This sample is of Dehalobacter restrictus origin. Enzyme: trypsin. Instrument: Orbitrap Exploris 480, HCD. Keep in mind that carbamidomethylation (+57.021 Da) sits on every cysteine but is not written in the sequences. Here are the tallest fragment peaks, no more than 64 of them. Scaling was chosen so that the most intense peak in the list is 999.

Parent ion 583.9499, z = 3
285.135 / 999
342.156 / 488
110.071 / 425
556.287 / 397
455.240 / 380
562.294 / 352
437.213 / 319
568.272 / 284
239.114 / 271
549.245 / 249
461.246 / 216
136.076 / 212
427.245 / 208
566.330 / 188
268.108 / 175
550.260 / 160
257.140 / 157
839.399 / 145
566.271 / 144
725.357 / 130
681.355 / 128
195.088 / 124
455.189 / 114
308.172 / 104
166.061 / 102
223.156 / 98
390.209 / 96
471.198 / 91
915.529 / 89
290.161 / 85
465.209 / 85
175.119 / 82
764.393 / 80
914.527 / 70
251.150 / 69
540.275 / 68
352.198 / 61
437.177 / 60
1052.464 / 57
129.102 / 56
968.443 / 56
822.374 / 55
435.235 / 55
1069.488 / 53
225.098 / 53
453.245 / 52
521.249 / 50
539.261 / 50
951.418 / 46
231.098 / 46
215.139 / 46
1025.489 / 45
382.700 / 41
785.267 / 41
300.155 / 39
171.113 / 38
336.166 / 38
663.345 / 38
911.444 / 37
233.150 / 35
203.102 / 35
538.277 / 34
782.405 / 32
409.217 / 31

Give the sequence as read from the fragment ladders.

Since the precursor at m/z 583.9499 has charge 3+, its neutral mass is 1748.828 Da.

y series | from C-terminus | start H2O + H+ (19.018):
y1 175.119: +156.101 = R
y3 390.209: +215.090 = possibly N + T, or Q + S
y4 461.246: +71.037 = A
y5 562.294: +101.048 = T
y6 725.357: +163.063 = Y
y7 839.399: +114.042 = N
y8 968.443: +129.044 = E
y9 1069.488: +101.045 = T
Remaining mass between the last y ion and MH+: 680.35 = residues left unassigned

With a proton (1.007) as the starting point, the b ladder from the N-terminus reads:
b2 225.098: +224.091 = possibly H + S
b4 455.189: +230.091 = possibly E + T, or M + V
b5 568.272: +113.083 = L/I
b6 681.355: +113.083 = L/I
b7 782.405: +101.050 = T
b8 911.444: +129.039 = E
b9 1025.489: +114.045 = N

Putting the steps together: <224.091><230.091>LLTENYTA<215.090>R. This is not a full sequence. Any L could be I.

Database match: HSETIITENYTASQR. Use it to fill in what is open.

224.091 = HS (calculated 224.091)
230.091 = ET (calculated 230.090)
215.090 = SQ (calculated 215.091)
The peptide's calculated mass is 1748.833 Da.

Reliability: 0.99
Fragment assignments: 110.071 = imm(H), 136.076 = imm(Y), 175.119 = y1, 225.098 = b2, 382.700 = b7-18(2+), 390.209 = y3, 437.177 = b4-18, 455.189 = b4, 461.246 = y4, 540.275 = a5, 550.260 = b5-18, 562.294 = y5, 568.272 = b5, 663.345 = b6-18, 681.355 = b6, 725.357 = y6, 764.393 = b7-18, 782.405 = b7, 822.374 = y7-17, 839.399 = y7, 911.444 = b8, 951.418 = y8-17, 968.443 = y8, 1025.489 = b9, 1052.464 = y9-17, 1069.488 = y9